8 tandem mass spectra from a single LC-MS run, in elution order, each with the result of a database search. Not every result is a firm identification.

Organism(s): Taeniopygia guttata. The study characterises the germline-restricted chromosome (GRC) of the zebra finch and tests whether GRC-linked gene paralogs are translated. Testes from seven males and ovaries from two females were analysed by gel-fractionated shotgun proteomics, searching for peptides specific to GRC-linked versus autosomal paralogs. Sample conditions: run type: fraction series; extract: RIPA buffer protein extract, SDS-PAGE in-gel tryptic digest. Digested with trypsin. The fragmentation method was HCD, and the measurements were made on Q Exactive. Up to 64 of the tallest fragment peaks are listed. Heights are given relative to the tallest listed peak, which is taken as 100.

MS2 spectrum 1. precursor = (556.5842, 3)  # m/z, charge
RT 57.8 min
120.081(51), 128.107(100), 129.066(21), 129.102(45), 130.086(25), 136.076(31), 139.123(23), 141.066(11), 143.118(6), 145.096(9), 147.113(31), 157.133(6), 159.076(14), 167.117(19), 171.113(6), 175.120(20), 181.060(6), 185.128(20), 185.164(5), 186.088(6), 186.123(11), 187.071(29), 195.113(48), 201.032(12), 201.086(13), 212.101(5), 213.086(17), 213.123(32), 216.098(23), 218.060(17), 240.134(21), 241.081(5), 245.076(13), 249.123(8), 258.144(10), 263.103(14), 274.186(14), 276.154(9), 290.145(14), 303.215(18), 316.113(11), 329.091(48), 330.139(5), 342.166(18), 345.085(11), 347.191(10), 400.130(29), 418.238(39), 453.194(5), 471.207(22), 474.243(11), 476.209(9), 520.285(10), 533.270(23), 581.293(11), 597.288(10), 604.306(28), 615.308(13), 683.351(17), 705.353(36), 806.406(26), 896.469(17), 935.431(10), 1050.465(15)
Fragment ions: [(147.11, "y1 +K"), (303.22, "y2 +R"), (418.24, "y3 +D"), (533.27, "y4 +D"), (604.31, "y5 +A"), (705.35, "y6 +T"), (806.41, "y7 +T"), (935.43, "y8 +E"), (1050.47, "y9 +D"), (213.12, "b2 +[Acetyl]-LG"), (342.17, "b3 +E"), (471.21, "b4 +E"), (129.10, "y1-H2O"), (130.09, "y1-NH3"), (195.11, "b2-H2O"), (453.19, "b4-H2O"), (128.11, "a1"), (185.13, "a2"), (159.08, "int GE-CO"), (187.07, "int GE"), (245.08, "int DE"), (263.10, "int FD"), (316.11, "int GEE"), (120.08, "imm(F)")]
Best hit: [Acetyl]-LGEEFDETTADDRK (prob. 0.85) / none of these (prob. 0.15)
Chemical formula: C69H106N18O30
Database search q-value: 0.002
Species: Taeniopygia guttata
Order not fixed by the main ion series: L1-G2

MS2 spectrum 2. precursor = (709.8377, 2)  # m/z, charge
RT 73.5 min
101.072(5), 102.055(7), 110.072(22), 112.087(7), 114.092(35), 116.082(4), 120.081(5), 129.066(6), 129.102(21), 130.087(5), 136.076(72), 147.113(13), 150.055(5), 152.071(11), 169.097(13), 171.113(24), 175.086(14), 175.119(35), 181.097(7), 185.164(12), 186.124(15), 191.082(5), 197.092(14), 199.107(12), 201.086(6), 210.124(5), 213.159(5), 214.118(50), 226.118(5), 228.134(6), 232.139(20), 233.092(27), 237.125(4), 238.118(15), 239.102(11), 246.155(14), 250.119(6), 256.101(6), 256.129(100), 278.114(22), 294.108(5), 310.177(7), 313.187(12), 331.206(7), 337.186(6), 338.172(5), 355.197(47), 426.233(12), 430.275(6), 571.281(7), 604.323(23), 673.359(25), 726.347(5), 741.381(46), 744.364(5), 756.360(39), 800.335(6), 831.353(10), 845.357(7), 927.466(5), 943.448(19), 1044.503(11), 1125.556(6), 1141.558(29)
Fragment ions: [(175.12, "y1 +R"), (232.14, "y2 +G"), (331.21, "y3 +V"), (604.32, "y5 +C[Carbamidomethyl]I"), (741.38, "y6 +H"), (943.45, "y7 +W[Oxidation]"), (1044.50, "y8 +T"), (1141.56, "y9 +P"), (571.28, "y9^2"), (278.11, "b2 +YN"), (250.12, "a2"), (110.07, "imm(H)"), (112.09, "imm(R-NH3)"), (136.08, "imm(Y)")]
Best hit: YNPTW[Oxidation]HC[Carbamidomethyl]IVGR (prob. 0.75) / none of these (prob. 0.25)

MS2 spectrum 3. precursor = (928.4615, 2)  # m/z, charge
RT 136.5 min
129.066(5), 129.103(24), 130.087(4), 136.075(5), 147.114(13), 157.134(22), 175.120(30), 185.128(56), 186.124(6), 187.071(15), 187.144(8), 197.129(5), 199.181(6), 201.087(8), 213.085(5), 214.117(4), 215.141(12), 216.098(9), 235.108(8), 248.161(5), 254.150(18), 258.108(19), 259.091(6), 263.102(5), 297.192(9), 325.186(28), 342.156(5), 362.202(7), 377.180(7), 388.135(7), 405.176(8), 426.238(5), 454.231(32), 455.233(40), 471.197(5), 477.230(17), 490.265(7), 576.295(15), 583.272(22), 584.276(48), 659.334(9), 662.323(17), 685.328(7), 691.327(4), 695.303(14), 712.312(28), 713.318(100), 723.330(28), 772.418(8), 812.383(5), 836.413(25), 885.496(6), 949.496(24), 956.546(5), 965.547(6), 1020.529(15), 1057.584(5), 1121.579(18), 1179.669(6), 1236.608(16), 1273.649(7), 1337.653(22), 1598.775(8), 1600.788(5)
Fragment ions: [(147.11, "y1 +K"), (248.16, "y2 +T"), (362.20, "y3 +N"), (477.23, "y4 +D"), (576.30, "y5 +V"), (723.33, "y6 +M[Oxidation]"), (836.41, "y7 +I"), (949.50, "y8 +L"), (1020.53, "y9 +A"), (1121.58, "y10 +T"), (1236.61, "y11 +D"), (1337.65, "y12 +T"), (185.13, "b2 +IA"), (129.10, "y1-H2O"), (130.09, "y1-NH3"), (659.33, "y6-CH4SO"), (772.42, "y7-CH4SO"), (885.50, "y8-CH4SO"), (1057.58, "y10-CH4SO"), (1273.65, "y12-CH4SO"), (157.13, "a2"), (258.11, "int AEG"), (405.18, "int AEGF")]
Best hit: IAEGFTDTALIM[Oxidation]VDNTK as its M+1 isotope (prob. 0.99)
Chemical formula: C80H131N19O29S
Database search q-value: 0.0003
Species: Taeniopygia guttata
Order not fixed by the main ion series: I1-A2, E3-F5

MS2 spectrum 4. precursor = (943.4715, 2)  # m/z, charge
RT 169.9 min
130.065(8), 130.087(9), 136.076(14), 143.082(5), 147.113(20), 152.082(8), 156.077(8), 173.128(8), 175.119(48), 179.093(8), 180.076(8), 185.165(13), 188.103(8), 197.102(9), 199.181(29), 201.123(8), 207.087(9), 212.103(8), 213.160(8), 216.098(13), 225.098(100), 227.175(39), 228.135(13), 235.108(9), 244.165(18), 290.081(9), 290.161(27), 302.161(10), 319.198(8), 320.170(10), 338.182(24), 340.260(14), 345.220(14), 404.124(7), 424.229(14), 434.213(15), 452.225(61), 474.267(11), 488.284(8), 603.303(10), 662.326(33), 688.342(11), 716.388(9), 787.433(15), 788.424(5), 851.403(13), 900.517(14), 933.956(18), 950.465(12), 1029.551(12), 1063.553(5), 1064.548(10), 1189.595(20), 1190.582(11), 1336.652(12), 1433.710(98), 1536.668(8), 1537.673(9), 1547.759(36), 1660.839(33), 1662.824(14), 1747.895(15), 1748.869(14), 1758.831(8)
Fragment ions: [(175.12, "y1 +R"), (345.22, "y3 +AV"), (474.27, "y4 +E"), (603.30, "y5 +E"), (716.39, "y6 +L"), (787.43, "y7 +A"), (900.52, "y8 +I"), (1029.55, "y9 +E"), (1189.60, "y10 +C[Carbamidomethyl]"), (1336.65, "y11 +F"), (1433.71, "y12 +P"), (1547.76, "y13 +N"), (1660.84, "y14 +L"), (225.10, "b2 +HS"), (338.18, "b3 +L"), (452.23, "b4 +N"), (207.09, "b2-H2O"), (320.17, "b3-H2O"), (434.21, "b4-H2O"), (197.10, "a2"), (424.23, "a4"), (933.96, "precursor-H2O^2"), (173.13, "int SL-CO"), (201.12, "int SL"), (212.10, "int NP"), (228.14, "int LN"), (290.08, "int C[Carbamidomethyl]E")]
Best hit: HSLNPFC[Carbamidomethyl]EIALEEAVR as its M+1 isotope (prob. 0.99)
Chemical formula: C82H129N23O26S
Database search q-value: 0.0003
Species: Taeniopygia guttata
Order not fixed by the main ion series: H1-S2, A14-V15

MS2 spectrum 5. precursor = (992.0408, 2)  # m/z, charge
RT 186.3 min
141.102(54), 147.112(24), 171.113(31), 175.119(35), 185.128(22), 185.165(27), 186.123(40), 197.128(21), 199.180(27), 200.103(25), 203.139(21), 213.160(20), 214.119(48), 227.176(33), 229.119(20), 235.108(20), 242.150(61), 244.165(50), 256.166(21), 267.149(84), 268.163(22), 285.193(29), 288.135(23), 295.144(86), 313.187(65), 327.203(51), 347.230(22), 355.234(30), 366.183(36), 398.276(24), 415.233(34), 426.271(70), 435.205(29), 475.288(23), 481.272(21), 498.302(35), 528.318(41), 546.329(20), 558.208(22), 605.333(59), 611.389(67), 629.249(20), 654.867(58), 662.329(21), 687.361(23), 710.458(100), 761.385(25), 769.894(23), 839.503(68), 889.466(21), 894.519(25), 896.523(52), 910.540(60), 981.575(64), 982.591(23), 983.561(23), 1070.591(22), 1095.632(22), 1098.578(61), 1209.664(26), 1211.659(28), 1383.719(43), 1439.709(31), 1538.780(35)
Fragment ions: [(147.11, "y1 +K"), (244.17, "y2 +P"), (415.23, "y4 +GN"), (528.32, "y5 +L"), (185.13, "b2 +AL"), (242.15, "b3 +G"), (1383.72, "y13-NH3")]
Best hit: ALGQNPTNAEVMKVLGNPK as its M+2 isotope (prob. 0.40) / none of these (prob. 0.60)

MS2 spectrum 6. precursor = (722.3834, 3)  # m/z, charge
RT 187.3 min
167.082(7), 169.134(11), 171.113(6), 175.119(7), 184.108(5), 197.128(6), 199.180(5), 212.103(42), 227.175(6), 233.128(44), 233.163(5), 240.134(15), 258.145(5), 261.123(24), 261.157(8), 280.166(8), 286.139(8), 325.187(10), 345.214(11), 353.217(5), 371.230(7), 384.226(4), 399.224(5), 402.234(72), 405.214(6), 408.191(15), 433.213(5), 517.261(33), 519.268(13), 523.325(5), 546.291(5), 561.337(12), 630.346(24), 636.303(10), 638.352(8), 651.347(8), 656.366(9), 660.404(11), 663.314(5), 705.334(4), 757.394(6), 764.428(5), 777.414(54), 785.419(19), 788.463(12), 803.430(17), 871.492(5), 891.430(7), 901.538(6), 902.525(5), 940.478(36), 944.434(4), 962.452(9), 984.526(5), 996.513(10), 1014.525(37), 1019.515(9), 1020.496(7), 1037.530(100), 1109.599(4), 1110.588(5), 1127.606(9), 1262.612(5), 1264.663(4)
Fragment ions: [(345.21, "y3 +PTK"), (402.23, "y4 +G"), (517.26, "y5 +D"), (630.35, "y6 +I"), (777.41, "y7 +F"), (940.48, "y8 +Y"), (1037.53, "y9 +P"), (519.27, "y9^2"), (1264.66, "y11 +NL"), (258.15, "b2 +EK"), (371.23, "b3 +L"), (656.37, "b6 +GLD"), (803.43, "b7 +F"), (1014.53, "b9 +PN"), (1127.61, "b10 +L"), (384.23, "y4-H2O"), (1019.52, "y9-H2O"), (1020.50, "y9-NH3"), (240.13, "b2-H2O"), (353.22, "b3-H2O"), (523.33, "b5-H2O"), (638.35, "b6-H2O"), (785.42, "b7-H2O"), (996.51, "b9-H2O"), (1109.60, "b10-H2O"), (1110.59, "b10-NH3"), (171.11, "int LG"), (184.11, "int PN-CO"), (212.10, "int PN"), (233.13, "int PY-CO"), (261.12, "int PY"), (286.14, "int GLD"), (325.19, "int PNL"), (399.22, "int LGLD"), (408.19, "int PYF"), (636.30, "int PYFID")]
Best hit: EKLGLDFPNLPYFIDGPTK as its M+1 isotope (prob. 0.99)
Chemical formula: C103H154N22O29
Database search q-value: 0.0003
Species: Taeniopygia guttata
Order not fixed by the main ion series: E1-K2, G4-D6, P17-K19

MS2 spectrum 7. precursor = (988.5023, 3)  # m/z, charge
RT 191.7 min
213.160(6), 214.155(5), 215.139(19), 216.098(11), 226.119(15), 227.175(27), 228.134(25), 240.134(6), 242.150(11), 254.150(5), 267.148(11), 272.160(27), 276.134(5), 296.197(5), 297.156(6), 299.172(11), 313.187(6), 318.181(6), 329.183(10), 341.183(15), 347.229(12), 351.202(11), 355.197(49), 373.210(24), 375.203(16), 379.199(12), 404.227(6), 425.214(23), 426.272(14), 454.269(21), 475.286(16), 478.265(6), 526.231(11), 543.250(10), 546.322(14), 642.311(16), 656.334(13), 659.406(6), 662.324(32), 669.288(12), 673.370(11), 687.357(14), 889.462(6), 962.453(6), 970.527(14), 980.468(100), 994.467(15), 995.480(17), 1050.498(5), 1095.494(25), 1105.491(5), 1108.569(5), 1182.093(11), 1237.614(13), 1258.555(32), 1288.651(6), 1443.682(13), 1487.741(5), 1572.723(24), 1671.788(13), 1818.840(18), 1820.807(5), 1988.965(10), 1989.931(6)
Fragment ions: [(425.21, "y3 +SYR"), (669.29, "y5 +ED"), (980.47, "y8 +PTI"), (1095.49, "y9 +D"), (1258.56, "y10 +Y"), (1989.93, "y16"), (995.48, "y16^2"), (272.16, "b3 +SAL"), (373.21, "b4 +T"), (962.45, "y8-H2O"), (1050.50, "y17-H2O^2"), (1237.61, "y20-H2O^2"), (254.15, "b3-H2O"), (355.20, "b4-H2O"), (454.27, "b5-H2O"), (299.17, "int QGI"), (318.18, "int GIF"), (329.18, "int TVQ"), (375.20, "int VQF")]
Best hit: SALTVQFVQGIFVEK[Carboxymethyl]YDPTIEDSYR (prob. 0.35) / none of these (prob. 0.65)

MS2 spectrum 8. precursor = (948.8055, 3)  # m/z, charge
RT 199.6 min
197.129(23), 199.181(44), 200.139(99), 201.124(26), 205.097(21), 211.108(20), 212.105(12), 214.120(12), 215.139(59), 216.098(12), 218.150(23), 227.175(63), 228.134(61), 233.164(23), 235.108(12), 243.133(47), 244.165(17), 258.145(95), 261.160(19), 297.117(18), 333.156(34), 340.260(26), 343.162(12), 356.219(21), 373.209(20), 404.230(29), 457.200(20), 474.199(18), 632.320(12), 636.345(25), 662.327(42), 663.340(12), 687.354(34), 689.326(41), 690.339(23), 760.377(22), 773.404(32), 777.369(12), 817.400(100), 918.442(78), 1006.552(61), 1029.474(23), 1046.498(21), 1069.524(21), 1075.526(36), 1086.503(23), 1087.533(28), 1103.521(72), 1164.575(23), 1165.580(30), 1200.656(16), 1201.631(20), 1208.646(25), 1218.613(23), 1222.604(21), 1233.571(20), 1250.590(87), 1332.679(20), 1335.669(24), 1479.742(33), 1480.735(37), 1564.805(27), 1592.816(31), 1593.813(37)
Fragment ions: [(218.15, "y2 +AK"), (404.23, "y3 +W"), (632.32, "y5 +NN"), (689.33, "y6 +G"), (760.38, "y7 +A"), (817.40, "y8 +G"), (918.44, "y9 +T"), (1046.50, "y10 +Q"), (1103.52, "y11 +G"), (1250.59, "y12 +F"), (258.15, "b3 +SGL"), (1006.55, "b9"), (1218.61, "b11 +PD"), (1332.68, "b12 +N"), (1479.74, "b13 +F"), (1592.82, "b14 +I"), (200.14, "y2-H2O"), (201.12, "y2-NH3"), (1029.47, "y10-NH3"), (1086.50, "y11-NH3"), (1233.57, "y12-NH3"), (205.10, "int FG"), (233.16, "int LF-CO"), (261.16, "int LF"), (333.16, "int FGQ"), (474.20, "int PDNF"), (1480.74, "b13 13C"), (1593.81, "b14 13C")]
Best hit: SGLFGQLFRPDNFIFGQTGAGNNWAK as its M+2 isotope (prob. 0.95) / SGLFGQLFRPDN[Deamidated]FIFGQTGAGNNWAK as its M+1 isotope (prob. 0.05)
Chemical formula: C131H188N36O36
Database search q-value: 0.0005
Species: Taeniopygia guttata
Order not fixed by the main ion series: S1-L3, F4-R9, P10-D11, A25-K26